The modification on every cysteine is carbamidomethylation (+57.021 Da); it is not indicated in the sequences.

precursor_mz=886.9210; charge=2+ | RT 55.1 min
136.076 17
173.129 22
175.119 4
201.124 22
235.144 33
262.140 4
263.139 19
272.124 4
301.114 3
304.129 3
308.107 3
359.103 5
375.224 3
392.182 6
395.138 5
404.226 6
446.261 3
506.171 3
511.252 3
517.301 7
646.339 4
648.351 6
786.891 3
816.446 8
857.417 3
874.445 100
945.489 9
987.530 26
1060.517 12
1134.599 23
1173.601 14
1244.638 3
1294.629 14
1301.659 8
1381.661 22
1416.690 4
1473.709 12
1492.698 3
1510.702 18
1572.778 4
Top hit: YVESCFLPEMLTQR
P(correct): 0.99
Modified residues: only the fixed ones | Chemical formula: C78H121N19O24S2 | Matched intensity: 65% | From protein: Long-chain acyl-[acyl-carrier-protein] reductase (sll0209, Q55687) | Position in protein: 59-72 | Protein's organism: Synechocystis sp. | Observed mass: 1771.827 Da
Fragment annotation:
- y1, 175.12
- y3, 404.23
- y5, 648.35
- y7, 874.45
- y8, 987.53
- y9, 1134.60
- y10, 1294.63
- y11, 1381.66
- y12, 1510.70
- b2, 263.14
- b3, 392.18
- y7-NH3, 857.42
- y12-H2O, 1492.70
- a2, 235.14
- internal-CF, 308.11
- internal-SCF, 395.14
- Y immonium, 136.08

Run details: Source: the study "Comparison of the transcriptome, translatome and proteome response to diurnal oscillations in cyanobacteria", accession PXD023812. Species of origin: Synechocystis sp. PCC 6803 substr. GT-I. Recorded for this sample: strain: PCC 6803 substrain GT-I; material: cells; medium: BG-11; setting: turbidostat photobioreactor, artificial day-night light regime, 7% CO2. The digestion used trypsin. Measured on Q Exactive HF (HCD).